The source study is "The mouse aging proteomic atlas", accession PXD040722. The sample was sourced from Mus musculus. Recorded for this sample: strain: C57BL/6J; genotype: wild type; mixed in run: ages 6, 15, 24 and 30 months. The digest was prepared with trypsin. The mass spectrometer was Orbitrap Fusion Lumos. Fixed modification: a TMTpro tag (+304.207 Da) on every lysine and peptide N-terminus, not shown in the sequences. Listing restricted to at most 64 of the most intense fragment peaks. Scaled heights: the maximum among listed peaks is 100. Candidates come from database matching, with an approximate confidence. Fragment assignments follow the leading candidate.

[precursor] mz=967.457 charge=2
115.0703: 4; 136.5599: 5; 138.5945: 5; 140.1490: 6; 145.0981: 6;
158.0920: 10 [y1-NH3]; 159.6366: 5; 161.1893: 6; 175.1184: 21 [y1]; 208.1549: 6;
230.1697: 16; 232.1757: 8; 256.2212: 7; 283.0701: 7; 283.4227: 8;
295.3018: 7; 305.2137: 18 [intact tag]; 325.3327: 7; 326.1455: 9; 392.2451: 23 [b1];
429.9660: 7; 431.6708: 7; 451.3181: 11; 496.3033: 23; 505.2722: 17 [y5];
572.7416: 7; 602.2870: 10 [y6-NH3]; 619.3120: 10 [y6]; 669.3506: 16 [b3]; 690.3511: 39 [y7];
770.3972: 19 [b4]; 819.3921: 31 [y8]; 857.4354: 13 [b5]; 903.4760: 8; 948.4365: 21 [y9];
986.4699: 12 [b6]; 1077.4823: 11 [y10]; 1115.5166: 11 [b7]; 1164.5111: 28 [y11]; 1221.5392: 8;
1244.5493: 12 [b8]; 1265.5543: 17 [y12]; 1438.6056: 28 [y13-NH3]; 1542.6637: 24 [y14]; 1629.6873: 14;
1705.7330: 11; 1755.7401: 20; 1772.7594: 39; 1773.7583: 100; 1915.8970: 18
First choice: SSW(+3.99)TSEEEANSAATR
Confidence: 90%
Formula: C72[13C]7H125N21[15N]2O33; Matched intensity: 50%; Backbone bonds with an ion: 10 of 14; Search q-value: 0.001; Taxon: Mus musculus; Stretches of unproven order: S2-W3, S11-T14